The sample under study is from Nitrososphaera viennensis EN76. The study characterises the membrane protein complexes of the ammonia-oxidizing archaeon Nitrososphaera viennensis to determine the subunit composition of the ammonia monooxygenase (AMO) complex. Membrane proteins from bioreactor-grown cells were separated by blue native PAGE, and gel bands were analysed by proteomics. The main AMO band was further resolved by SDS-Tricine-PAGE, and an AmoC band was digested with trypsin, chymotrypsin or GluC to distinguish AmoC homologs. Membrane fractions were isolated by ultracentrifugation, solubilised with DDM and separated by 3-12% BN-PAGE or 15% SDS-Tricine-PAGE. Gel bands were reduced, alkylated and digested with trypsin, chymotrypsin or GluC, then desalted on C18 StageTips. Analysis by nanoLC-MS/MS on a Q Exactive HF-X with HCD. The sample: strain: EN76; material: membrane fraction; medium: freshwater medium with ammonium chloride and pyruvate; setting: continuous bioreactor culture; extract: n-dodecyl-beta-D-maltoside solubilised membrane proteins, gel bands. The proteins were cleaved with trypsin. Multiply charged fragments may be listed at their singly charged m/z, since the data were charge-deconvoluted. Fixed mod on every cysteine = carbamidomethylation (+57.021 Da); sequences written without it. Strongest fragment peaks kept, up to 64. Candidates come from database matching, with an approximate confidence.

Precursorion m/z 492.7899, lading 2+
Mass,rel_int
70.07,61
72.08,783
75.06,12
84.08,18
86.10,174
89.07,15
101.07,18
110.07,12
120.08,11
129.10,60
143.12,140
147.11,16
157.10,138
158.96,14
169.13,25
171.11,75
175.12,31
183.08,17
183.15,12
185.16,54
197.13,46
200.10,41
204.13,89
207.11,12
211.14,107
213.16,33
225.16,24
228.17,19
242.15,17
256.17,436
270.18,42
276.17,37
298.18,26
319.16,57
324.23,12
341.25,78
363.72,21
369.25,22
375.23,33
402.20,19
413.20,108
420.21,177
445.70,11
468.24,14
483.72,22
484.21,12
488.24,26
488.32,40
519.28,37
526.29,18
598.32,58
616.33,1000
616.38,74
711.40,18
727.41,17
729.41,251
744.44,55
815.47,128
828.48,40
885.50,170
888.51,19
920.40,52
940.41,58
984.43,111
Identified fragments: y1 +K 147.11 | y2 +G 204.13 | y3 +D 319.16 | y4 +T 420.21 | y5 +V 519.28 | y6 +P 616.33 | y7 +L 729.41 | y8 +V 828.48 | y9 +G 885.50 | b2 +VG 157.10 | b3 +V 256.17 | b4 +L 369.25 | y4-H2O 402.20 | y6-H2O 598.32 | y7-H2O 711.40 | a2 129.10 | a3 228.17 | a4 341.25 | internal-PV-CO 169.13 | internal-LP-CO 183.15 | internal-VL-CO 185.16 | internal-PV 197.13 | internal-LP 211.14 | internal-VL 213.16 | internal-GVL 270.18 | internal-PVT 298.18 | internal-PVTD 413.20 | imm. P 70.07 | imm. V 72.08 | imm. K-NH3 84.08 | imm. L/I 86.10
Ranked matches:
* VGVLPVTDGK 0.99
Modifications: none | Molecular formula: C44H77N11O14 | Intensity explained: 78% | Bond coverage: 9 of 9 | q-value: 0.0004 | From protein: Uncharacterized protein (NVIE_005910, A0A060HGU1) | Protein positions: 575-584 | Order not fixed by the main ion series: none